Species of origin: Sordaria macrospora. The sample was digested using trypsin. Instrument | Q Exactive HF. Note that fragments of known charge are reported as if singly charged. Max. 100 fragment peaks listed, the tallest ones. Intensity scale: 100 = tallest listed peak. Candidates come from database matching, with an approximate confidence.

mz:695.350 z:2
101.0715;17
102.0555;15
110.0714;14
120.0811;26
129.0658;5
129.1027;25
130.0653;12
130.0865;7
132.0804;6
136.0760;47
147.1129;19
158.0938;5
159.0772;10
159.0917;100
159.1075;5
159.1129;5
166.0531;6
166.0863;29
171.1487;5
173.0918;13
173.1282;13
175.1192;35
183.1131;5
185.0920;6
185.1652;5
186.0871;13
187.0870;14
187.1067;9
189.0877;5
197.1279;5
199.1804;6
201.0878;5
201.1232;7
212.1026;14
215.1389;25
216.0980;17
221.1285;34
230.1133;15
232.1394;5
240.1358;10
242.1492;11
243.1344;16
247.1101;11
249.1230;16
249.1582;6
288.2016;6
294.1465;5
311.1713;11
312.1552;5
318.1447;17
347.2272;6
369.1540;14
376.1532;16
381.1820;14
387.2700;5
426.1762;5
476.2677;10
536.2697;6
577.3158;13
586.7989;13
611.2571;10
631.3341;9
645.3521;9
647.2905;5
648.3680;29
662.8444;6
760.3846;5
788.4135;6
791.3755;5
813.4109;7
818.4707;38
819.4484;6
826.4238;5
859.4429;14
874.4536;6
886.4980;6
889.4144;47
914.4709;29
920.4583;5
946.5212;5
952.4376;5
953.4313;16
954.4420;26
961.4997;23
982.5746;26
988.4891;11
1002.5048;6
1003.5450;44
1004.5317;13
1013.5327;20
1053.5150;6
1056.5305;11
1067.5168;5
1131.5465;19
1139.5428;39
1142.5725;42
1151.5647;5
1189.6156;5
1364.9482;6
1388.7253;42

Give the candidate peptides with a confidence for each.
EAWGQGIATESLK [probable]

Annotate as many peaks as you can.
159.09: W immonium | 1003.55: y10+ | 818.47: y8+ | 648.37: y6+ | 129.10: y1-H2O+ | 147.11: y1+ | 101.07: Q immonium | 102.06: a1+ | 369.15: b3-H2O+ | 577.32: y5+ | 173.09: a2+ | 586.80: y11-NH3++ | 242.15: internal GIA | 476.27: y4+ | 611.26: b6-H2O+ | 631.33: y6-NH3+ | 130.09: y1-NH3+ | 347.23: y3+ | 1189.62: y11+ | 426.18: b4-H2O+ | 201.09: b2+ | 946.52: y9+